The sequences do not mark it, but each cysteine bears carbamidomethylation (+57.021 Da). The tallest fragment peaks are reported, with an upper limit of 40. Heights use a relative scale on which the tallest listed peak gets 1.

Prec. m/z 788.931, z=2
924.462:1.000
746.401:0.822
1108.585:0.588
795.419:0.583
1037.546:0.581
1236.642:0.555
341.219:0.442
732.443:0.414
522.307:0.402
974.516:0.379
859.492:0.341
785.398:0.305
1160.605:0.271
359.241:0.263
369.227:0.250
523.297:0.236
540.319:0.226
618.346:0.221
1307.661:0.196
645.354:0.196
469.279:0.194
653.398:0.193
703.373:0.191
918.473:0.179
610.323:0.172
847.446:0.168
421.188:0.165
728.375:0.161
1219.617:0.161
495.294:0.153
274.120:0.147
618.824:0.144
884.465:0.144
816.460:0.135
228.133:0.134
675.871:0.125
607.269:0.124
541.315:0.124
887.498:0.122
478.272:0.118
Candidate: NLLQAIECLYALR [99%]
Modified residues: only the fixed ones; Monoisotopic mass: 1575.8443 Da; Intensity explained: 50%; Bonds covered: 8 of 12; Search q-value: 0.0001; Observed mass: 1575.847 Da; Stretches of unproven order: N1-L2, C8-L9, A11-R13
Identified fragments:
- 228.133: b2
- 274.120: int(CL)
- 341.219: b3
- 359.241: y3
- 469.279: b4
- 522.307: y4
- 540.319: b5
- 618.824: y10++
- 653.398: b6
- 795.419: y6
- 924.462: y7
- 1037.546: y8
- 1108.585: y9
- 1219.617: y10-NH3
- 1236.642: y10

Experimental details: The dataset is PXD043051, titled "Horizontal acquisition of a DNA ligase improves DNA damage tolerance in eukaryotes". Taxonomy: Adineta vaga. The sample: material: whole animal soluble protein extract. Digestion protease: trypsin. Measurements were performed with timsTOF Pro as the instrument.